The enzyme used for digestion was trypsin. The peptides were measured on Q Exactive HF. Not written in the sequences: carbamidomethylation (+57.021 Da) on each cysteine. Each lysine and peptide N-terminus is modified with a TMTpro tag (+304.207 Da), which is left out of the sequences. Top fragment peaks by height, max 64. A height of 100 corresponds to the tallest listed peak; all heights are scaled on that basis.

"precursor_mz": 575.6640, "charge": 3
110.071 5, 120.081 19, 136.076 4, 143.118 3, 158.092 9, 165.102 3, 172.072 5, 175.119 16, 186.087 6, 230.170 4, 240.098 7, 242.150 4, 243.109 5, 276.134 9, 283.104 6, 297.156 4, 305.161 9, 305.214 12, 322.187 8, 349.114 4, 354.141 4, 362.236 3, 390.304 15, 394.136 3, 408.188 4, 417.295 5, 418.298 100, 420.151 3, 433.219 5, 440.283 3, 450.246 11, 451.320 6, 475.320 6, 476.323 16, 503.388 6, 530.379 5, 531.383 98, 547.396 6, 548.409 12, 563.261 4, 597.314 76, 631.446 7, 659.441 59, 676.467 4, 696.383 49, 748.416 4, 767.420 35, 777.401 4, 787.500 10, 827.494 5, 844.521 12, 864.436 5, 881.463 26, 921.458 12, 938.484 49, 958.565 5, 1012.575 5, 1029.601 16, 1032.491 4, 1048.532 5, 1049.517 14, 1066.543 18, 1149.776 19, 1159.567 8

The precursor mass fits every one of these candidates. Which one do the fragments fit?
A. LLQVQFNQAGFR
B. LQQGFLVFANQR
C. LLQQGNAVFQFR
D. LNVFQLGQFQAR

The answer is LLQQGNAVFQFR, option C. Number of matched b and y ions: 7 for A, 2 for B, 16 for C and 3 for D.

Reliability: very strong
Interpreted peaks: 418.298: b1; 531.383: b2; 597.314: y4; 659.441: b3; 938.484: y8; 696.383: y5; 767.420: y6; 881.463: y7; 120.081: F immonium; 1066.543: y9; 1029.601: b7; 175.119: y1; 390.304: a1; 1049.517: y9-NH3; 921.458: y8-NH3; 844.521: b5; 305.214: whole tag; 450.246: y3; 787.500: b4; 158.092: y1-NH3; 305.161: y2-NH3; 276.134: FQ internal; 322.187: y2; 631.446: a3; 503.388: a2; 186.087: QG internal; 172.072: GN internal; 243.109: GNA internal; 958.565: b6; 1012.575: b7-NH3; 864.436: y7-NH3; 433.219: y3-NH3; 827.494: b5-NH3; 242.150: LQ internal